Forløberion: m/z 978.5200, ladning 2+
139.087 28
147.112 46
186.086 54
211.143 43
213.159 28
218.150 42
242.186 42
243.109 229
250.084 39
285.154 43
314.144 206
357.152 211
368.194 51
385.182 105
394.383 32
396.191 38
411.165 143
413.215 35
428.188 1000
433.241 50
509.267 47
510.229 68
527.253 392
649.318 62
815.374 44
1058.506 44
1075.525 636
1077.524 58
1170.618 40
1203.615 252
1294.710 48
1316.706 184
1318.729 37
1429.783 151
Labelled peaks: 147.112 -> y1; 186.086 -> b2; 213.159 -> int. VI; 218.150 -> y2; 242.186 -> int. IK; 243.109 -> b3; 285.154 -> int. NAV; 314.144 -> int. AGNA; 357.152 -> b4; 411.165 -> b5-NH3; 428.188 -> b5; 433.241 -> y4; 510.229 -> b6-NH3; 527.253 -> b6; 649.318 -> y6; 1058.506 -> y10-NH3; 1075.525 -> y10; 1203.615 -> y11; 1316.706 -> y12; 1429.783 -> y13
Matches:
1. [+43.0058]-AAGNAVIIKPSELSENTAK	confident
Mods: carbamylation on the N-terminus
Theoretical neutral mass: 1955.0324 Da
Explained intensity: 86%
Bonds covered: 12 of 18
Species: Homo sapiens
Observed mass: 1955.025 Da
Residues whose order the peaks leave open: A1-A2, P10-L13, S14-E15, N16-T17

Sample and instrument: Species: Homo sapiens. Recorded for this sample: material: lung tissue; clinical group: lung squamous cell carcinoma tumor; method: label-free LC-MS/MS, Q Exactive, basic reversed-phase fractionation; fraction: bRPLC fraction 01. Tandem mass spectra were obtained by HCD.